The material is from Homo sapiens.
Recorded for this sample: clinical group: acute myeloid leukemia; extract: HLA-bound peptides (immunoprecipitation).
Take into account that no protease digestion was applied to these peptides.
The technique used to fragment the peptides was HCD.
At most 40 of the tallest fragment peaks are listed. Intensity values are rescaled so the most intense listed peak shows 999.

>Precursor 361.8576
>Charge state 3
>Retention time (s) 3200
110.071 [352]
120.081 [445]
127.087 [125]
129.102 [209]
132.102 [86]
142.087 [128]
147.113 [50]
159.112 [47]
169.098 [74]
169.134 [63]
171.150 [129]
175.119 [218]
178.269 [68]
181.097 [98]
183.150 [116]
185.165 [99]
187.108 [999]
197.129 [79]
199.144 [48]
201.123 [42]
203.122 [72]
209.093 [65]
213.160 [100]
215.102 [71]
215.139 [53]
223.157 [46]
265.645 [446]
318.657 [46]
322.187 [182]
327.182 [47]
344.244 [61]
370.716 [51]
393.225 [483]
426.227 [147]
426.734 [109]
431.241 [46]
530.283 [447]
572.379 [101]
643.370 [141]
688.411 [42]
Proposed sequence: DVEPIHAFR
P(correct): 99%
Next best: none
Elemental formula: C49H74N14O14 | Monoisotopic mass: 1082.5509 Da | Explained intensity: 64% | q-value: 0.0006 | Protein: Striatin-4 (STRN4, Q9NRL3) | Organism: Homo sapiens
Interpreted peaks: 110.071 imm. H, 120.081 imm. F, 175.119 y1, 187.108 a2, 215.102 b2, 265.645 y4++, 322.187 y2, 370.716 y6++, 393.225 y3, 426.227 y7-H2O++, 530.283 y4, 643.370 y5